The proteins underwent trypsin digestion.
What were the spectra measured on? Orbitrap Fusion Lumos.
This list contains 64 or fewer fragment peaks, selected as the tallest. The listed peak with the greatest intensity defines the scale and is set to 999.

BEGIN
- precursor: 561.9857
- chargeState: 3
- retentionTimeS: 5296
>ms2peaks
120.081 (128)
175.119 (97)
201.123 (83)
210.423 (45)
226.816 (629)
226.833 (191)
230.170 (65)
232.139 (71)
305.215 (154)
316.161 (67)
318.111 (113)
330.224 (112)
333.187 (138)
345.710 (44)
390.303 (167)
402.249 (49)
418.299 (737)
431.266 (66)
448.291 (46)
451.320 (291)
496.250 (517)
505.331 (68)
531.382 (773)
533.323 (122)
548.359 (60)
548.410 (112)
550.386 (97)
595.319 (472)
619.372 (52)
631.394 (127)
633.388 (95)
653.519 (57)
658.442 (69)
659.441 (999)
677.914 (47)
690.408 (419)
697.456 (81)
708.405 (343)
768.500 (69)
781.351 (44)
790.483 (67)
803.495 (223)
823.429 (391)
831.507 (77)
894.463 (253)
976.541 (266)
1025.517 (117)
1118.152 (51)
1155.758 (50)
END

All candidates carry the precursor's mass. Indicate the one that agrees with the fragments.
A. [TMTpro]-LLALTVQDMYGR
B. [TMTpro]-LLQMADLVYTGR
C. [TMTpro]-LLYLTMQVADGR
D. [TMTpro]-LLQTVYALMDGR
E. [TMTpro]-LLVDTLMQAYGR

Answer: B
b and y ions matched in the spectrum: 4 for A, 14 for B, 4 for C, 6 for D and 4 for E.

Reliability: 0.99
Annotation: y1 175.119, y2 232.139, y3 333.187, y4 496.250, y5 595.319, y6 708.405, y7 823.429, y8 894.463, y9 1025.517, b1 418.299, b2 531.382, b3 659.441, b4 790.483, b6 976.541, y3-NH3 316.161, a1 390.303, int MAD 318.111, intact tag 305.215